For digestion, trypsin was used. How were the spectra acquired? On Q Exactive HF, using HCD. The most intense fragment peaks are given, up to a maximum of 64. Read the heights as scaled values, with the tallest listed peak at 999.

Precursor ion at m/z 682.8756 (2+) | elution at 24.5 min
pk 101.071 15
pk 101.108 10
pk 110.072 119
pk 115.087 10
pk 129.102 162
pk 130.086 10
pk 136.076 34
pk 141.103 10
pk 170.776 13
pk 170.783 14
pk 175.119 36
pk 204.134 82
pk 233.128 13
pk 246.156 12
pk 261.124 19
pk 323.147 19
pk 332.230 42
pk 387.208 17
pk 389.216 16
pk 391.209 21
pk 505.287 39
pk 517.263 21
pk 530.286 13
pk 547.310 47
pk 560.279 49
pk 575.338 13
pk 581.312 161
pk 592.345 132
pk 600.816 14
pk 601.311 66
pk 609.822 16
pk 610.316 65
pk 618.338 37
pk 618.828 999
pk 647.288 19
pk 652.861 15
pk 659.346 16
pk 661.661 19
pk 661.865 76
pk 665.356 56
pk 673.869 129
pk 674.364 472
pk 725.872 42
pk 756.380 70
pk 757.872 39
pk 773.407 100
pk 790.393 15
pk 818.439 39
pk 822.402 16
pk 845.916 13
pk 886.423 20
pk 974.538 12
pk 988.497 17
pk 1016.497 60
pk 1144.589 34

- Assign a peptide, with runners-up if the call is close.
  #1 AYRRPEPYKGK, 99%

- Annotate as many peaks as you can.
  204.13: y2 +GK; 332.23: y3 +K; 592.35: y5 +PY; 818.44: y7 +PE; 974.54: y8 +R; 391.21: b3 +AYR; 547.31: b4 +R; 773.41: b6 +PE; 387.21: b6++; 517.26: b8++ +PY; 581.31: b9++ +K; 609.82: b10++ +G; 129.10: y1-H2O; 130.09: y1-NH3; 530.29: b4-NH3; 756.38: b6-NH3; 1016.50: b8-NH3; 1144.59: b9-NH3; 600.82: b10-H2O++; 601.31: b10-NH3++; 673.87: precursor-H2O++; 674.36: precursor-NH3++; 233.13: int PY-CO; 261.12: int PY; 389.22: int PYK; 101.11: imm K; 136.08: imm Y

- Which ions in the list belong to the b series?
  b3, b4, b6, b8, b9 and b10.

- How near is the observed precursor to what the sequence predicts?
  The m/z calculates to 682.8753, so the error is +0.4 ppm.

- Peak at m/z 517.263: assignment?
  The peak at m/z 517.263 belongs to b8++, i.e. the first 8 residues (AYRRPEPY), charge 2+.

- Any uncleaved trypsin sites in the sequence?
  After R3 and K9; 2 in total.